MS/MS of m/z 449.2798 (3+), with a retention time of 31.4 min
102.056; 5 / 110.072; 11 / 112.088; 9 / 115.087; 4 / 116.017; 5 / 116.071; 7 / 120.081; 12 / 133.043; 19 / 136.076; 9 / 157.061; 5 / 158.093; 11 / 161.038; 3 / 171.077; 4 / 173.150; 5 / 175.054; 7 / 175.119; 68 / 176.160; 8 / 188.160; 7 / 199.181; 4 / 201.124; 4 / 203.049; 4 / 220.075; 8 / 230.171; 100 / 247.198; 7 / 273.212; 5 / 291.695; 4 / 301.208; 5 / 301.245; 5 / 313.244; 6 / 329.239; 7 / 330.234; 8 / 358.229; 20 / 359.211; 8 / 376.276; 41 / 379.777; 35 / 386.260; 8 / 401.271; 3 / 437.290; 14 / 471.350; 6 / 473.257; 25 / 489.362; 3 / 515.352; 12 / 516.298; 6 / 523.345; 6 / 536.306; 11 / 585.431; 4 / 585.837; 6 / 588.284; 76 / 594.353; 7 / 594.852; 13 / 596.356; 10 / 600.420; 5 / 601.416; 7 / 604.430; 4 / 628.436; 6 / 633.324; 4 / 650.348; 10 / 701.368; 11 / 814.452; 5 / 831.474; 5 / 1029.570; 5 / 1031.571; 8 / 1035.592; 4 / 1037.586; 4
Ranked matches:
#1 [TMT6plex]-QDDILK[TMT6plex]R [0.55]
#2 [TMT6plex]-ENDLLRK[TMT6plex] [0.45]
Different peptides fit this precursor.
Neutral mass: 1344.818 Da
Fragment ions (best match): 175.119: y1; 379.777: y4^2; 437.290: y5^2; 358.229: b1; 473.257: b2; 588.284: b3; 701.368: b4; 814.452: b5; 158.093: y1-17; 515.352: y2-17; 628.436: y3-17; 330.234: a1; 112.088: imm(R-17); 230.171: intact tag

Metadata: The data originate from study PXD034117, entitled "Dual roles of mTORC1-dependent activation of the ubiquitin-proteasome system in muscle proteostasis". The sample was prepared from Mus musculus. The sample: material: skeletal muscle. The digest was prepared with trypsin. The mass spectrometer was Q Exactive HF.